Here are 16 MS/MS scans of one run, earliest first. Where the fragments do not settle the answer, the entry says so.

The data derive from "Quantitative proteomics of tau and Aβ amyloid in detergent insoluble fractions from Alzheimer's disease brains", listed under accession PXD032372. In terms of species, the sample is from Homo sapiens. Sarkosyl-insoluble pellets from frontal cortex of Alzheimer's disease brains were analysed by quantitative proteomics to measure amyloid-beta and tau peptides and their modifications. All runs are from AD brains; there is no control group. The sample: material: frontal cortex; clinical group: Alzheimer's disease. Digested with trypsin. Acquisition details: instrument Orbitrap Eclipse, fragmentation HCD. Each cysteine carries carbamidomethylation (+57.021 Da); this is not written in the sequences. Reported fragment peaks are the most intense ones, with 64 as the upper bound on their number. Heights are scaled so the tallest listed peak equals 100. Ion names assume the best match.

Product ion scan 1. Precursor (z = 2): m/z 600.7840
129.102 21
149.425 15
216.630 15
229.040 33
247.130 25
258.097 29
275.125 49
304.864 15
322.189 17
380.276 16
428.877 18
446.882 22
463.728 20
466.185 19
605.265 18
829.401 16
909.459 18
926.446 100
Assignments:
926.45,y8
275.13,b2
247.13,a2
463.73,y8++
605.27,int. PPSHAD
322.19,y2
829.40,y7
Best hit: HHPPSHADFR (high)

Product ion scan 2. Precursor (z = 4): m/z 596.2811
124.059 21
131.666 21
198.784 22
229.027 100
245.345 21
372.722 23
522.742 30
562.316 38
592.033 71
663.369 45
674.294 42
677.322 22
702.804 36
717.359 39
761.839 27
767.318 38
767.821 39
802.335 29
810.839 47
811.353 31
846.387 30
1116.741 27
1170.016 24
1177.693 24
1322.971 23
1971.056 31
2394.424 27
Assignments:
592.03,prec-NH3++++
810.84,b14++
663.37,y5
674.29,b11++
767.82,b13++ isotope
767.32,b13++
562.32,y4
702.80,b12++
522.74,b8++
802.34,b14-NH3++
372.72,y6-H2O++
Best hit: ERREEQTDTSDGESVTHHIR (high)

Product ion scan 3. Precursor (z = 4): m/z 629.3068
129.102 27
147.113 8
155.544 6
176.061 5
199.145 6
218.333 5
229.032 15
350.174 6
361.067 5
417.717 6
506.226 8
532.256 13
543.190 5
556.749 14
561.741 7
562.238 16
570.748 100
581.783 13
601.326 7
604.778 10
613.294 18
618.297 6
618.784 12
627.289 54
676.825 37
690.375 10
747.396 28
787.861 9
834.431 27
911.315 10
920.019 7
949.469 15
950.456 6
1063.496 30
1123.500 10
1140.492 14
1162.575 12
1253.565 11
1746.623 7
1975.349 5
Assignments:
570.75,b10++
627.29,b11++
676.83,b12++
1063.50,y10
747.40,y7
834.43,y8
129.10,y1-H2O
562.24,b10-NH3++
949.47,y9
1140.49,b10
581.78,y11++
532.26,y10++
1162.58,y11
618.78,b11-NH3++
1253.57,b11
690.38,y6
147.11,y1
506.23,b9++
561.74,b10-H2O++
417.72,y8++
199.15,int. VV
Best hit: TKDEHAQSNEIVVNDSGSDNVKK (high)

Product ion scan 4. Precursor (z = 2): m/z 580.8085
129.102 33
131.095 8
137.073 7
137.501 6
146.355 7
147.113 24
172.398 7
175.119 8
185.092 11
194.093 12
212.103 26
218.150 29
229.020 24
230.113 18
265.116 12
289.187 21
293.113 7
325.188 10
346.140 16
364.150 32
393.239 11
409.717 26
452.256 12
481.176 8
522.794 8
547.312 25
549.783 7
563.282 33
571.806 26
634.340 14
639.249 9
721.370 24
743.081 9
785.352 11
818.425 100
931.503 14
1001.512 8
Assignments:
818.43,y8
129.10,y1-H2O
409.72,y8++
212.10,b2-H2O
571.81,prec-H2O++
547.31,y5
721.37,y7
147.11,y1
230.11,b2
634.34,y6
931.50,y9
185.09,int. PS
325.19,b3-H2O
Best hit: QTLPSSPTTTK (very high)

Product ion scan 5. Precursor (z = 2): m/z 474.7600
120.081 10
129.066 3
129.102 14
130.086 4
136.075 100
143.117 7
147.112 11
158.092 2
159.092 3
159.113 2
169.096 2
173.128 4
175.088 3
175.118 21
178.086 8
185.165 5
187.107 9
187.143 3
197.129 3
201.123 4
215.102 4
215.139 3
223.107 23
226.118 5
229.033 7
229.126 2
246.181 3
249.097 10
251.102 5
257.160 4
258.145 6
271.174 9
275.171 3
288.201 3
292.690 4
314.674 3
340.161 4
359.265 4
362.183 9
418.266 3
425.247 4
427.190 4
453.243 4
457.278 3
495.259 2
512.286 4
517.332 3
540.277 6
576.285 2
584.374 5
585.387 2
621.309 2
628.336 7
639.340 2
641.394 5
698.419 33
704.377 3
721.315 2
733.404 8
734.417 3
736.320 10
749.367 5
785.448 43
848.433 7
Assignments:
136.08,imm. Y
785.45,y8
698.42,y7
223.11,a2
129.10,y1-H2O
147.11,y1
584.37,y5
641.39,y6
251.10,b2
226.12,int. PQ
340.16,int. GGPQ
292.69,y5++
130.09,y1-NH3
359.27,y3
246.18,y2
Best hit: YSGGPQIVK (very high)

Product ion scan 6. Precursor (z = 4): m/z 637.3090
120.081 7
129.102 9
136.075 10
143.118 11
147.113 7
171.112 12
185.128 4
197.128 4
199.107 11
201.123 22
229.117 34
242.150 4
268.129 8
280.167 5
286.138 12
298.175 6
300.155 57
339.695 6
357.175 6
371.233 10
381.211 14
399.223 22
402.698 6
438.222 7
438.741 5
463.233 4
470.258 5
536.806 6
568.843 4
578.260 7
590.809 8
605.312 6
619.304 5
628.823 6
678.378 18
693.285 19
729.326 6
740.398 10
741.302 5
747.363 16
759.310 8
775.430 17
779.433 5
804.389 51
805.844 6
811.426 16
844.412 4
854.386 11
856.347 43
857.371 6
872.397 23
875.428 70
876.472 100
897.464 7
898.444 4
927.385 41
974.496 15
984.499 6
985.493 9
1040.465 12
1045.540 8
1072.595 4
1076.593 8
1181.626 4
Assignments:
129.10,y1-H2O
590.81,y11++
120.08,imm. F
147.11,y1
897.46,y8
984.50,y9
Best hit: HSSETFSSTTTVTPVSPSFAHNPK (low)
Looks chimeric with: DLAVAGPEM[+15.9949]QVK (2+), giving b2 229.12, b3 300.16, b4 399.22, b5 470.26, y7 804.39, y8 875.43, y9 974.50, y10 1045.54

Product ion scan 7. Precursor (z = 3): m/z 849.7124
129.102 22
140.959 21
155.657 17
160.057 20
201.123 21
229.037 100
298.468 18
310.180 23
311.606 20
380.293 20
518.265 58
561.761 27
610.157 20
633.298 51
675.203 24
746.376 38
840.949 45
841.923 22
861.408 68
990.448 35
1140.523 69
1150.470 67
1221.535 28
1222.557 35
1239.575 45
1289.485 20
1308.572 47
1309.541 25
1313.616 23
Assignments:
1140.52,b11
861.41,y8
1150.47,y10
518.27,y5
633.30,y6
1308.57,y12
1239.58,b12
746.38,y7
990.45,y9
1221.54,y11
561.76,b11-H2O++
201.12,b2
Best hit: SLLTHGEDGTEVSACEDLDGASQR (high)

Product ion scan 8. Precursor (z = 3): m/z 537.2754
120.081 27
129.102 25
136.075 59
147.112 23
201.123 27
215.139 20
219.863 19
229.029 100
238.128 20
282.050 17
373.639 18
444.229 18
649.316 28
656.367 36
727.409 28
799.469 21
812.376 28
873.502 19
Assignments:
136.08,imm. Y
656.37,b6
812.38,y6
649.32,y5
727.41,b7
129.10,y1-H2O
147.11,y1
Best hit: KLLDADAAYEELMK (high)

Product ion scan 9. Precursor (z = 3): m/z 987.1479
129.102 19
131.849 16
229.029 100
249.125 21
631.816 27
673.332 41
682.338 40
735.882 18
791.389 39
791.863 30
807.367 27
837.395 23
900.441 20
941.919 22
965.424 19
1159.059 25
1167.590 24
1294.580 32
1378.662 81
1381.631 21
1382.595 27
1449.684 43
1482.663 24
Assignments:
1378.66,y12
673.33,b13-H2O++
682.34,b13++
791.39,b15++
631.82,b12++
837.40,b8
Best hit: RPSGSQHSPSLQTFAPEADGTIFFPER (low)

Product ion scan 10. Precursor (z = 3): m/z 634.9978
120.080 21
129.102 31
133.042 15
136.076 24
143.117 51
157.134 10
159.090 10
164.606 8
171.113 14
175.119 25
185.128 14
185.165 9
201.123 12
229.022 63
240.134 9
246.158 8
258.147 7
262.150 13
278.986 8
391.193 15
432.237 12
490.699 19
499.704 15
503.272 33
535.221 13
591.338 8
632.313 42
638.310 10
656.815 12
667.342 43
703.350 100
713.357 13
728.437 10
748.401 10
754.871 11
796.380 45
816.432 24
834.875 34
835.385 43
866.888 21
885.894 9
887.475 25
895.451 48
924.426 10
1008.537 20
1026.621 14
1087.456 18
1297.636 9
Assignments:
895.45,b9
796.38,y6
667.34,b7
887.48,y16++
175.12,y1
136.08,imm. Y
1008.54,b10
391.19,y3
262.15,y2
748.40,b8-H2O
240.13,b2-H2O
258.15,b2
Best hit: EKPPGASVELVEYLESR (very high)

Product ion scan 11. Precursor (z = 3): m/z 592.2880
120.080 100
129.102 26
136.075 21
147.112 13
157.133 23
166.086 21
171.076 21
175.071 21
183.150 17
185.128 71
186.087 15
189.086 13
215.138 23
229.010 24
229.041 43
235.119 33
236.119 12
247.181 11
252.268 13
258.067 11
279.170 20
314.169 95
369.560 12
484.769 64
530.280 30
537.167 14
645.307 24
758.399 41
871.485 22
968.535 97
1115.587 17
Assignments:
120.08,imm. F
968.54,y8
484.77,y8++
758.40,y6
530.28,y4
645.31,y5
871.49,y7
175.07,a2
1115.59,y9
186.09,int. NA
Best hit: DSSNNAAFPILDHFAR (high)

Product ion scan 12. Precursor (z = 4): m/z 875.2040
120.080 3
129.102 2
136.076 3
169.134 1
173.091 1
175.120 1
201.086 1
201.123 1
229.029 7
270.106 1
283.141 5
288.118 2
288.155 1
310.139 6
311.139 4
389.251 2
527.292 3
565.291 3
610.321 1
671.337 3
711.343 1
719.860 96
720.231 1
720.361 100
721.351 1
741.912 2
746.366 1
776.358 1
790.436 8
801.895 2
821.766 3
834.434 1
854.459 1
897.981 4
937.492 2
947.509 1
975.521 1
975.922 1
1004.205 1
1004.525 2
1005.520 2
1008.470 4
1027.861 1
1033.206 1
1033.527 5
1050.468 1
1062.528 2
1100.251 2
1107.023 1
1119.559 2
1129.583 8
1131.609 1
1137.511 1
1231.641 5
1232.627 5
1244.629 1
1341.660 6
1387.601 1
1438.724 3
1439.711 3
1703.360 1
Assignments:
790.44,y14++
1341.66,b26-H2O++
1231.64,y22++
897.98,y16++
136.08,imm. Y
527.29,y14+++
937.49,y25+++
741.91,y13++
288.12,b3
1062.53,y19++
854.46,y15++
1244.63,b12-NH3
201.09,b2
175.12,y1
947.51,y17++
1004.21,y27+++
1033.21,y28+++
270.11,b3-H2O
173.09,a2
Best hit: AESISSLYGKPQLDDVSQPPGSLSSRPLWNLR (high)

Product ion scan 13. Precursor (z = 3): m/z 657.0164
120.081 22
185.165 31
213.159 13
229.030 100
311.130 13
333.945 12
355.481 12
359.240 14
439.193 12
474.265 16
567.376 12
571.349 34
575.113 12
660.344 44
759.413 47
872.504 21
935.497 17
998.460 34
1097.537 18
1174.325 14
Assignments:
759.41,y6
660.34,y5
998.46,b10
185.17,a2
120.08,imm. F
872.50,y7
1097.54,b11
935.50,y17++
474.27,y4
359.24,y3
213.16,b2
Best hit: VLFSAGHDGNVIVWDLAR (high)

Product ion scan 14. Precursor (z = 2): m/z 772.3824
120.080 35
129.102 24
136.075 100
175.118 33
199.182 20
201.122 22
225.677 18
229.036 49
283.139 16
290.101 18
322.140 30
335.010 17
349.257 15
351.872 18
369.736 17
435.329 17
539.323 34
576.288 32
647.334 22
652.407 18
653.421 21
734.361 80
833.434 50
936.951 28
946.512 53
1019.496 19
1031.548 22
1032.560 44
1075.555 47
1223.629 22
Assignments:
136.08,imm. Y
734.36,y6
946.51,y8
833.43,y7
1075.56,y9
120.08,imm. F
175.12,y1
576.29,y4
322.14,b3
647.33,y5
Best hit: SAYFELVSALCQR (very high)

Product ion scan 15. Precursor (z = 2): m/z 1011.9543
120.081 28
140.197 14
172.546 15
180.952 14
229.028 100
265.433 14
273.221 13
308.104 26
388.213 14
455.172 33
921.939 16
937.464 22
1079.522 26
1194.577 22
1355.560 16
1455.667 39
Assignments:
1455.67,y13
455.17,b3
120.08,imm. F
1079.52,y10
308.10,b2
937.46,y8
1194.58,y11
Best hit: FCFLTCDAASYLGDNLR (high)

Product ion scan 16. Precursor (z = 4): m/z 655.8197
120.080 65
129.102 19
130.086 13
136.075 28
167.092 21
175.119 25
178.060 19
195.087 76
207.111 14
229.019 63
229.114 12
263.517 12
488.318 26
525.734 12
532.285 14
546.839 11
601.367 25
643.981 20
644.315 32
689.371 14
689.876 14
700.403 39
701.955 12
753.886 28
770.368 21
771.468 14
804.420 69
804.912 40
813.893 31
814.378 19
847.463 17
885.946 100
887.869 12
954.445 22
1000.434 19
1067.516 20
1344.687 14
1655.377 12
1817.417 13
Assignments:
120.08,imm. F
700.40,b6
813.89,y14++
136.08,imm. Y
488.32,b4
954.45,y8
770.37,y13++
1067.52,y9
129.10,y1-H2O
847.46,b7
130.09,y1-NH3
Best hit: KFVIPDFM[+15.9949]SFTSHIDELYESAK (high)